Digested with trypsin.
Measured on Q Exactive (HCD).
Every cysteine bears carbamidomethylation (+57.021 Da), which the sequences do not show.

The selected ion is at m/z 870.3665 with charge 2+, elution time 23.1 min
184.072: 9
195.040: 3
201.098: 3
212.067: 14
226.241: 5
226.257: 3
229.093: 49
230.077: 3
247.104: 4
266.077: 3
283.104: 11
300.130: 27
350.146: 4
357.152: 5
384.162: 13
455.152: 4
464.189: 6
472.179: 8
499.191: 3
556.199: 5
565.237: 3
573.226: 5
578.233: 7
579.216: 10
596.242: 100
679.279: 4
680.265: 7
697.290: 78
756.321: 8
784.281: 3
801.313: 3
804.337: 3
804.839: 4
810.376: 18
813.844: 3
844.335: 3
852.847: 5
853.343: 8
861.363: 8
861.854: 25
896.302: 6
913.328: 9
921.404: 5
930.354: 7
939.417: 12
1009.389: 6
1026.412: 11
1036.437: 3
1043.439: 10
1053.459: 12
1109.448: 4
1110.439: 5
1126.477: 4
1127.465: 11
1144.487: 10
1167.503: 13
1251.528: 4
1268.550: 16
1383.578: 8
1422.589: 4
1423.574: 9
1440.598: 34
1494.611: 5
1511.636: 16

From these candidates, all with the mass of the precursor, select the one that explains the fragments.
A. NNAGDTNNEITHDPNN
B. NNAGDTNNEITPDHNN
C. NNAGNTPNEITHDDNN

NNAGDTNNEITPDHNN, choice B. Series b and y, matched ions: 22 for A, 24 for B and 9 for C.

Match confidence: high
Fragment matches: 596.242 (y5) | 697.290 (y6) | 229.093 (b2) | 1440.598 (y13) | 300.130 (b3) | 861.854 (prec-17^2+) | 810.376 (y7) | 1268.550 (y11) | 1511.636 (y14) | 212.067 (b2-17) | 384.162 (y3) | 1167.503 (y10) | 1053.459 (y9) | 939.417 (y8) | 1127.465 (b11-17) | 1026.412 (b10-17) | 283.104 (b3-17) | 1144.487 (b11) | 1043.439 (b10) | 579.216 (y5-17) | 913.328 (b9-17) | 1423.574 (y13-17) | 756.321 (y14^2+) | 1383.578 (y12) | 861.363 (prec-18^2+) | 472.179 (b5) | 930.354 (b9) | 680.265 (y6-17) | 578.233 (y5-18) | 464.189 (PDHN internal) | 573.226 (b6) | 357.152 (b4) | 556.199 (b6-17) | 921.404 (y8-18) | 1494.611 (y14-17) | 1126.477 (b11-18) | 679.279 (y6-18) | 455.152 (b5-17) | 247.104 (y2) | 1422.589 (y13-18) | 1251.528 (y11-17) | 804.839 (b15^2+ 13C) | 350.146 (PDH internal) | 201.098 (a2) | 801.313 (b8) | 499.191 (y4) | 1036.437 (y9-17) | 804.337 (b15^2+) | 230.077 (y2-17) | 784.281 (b8-17)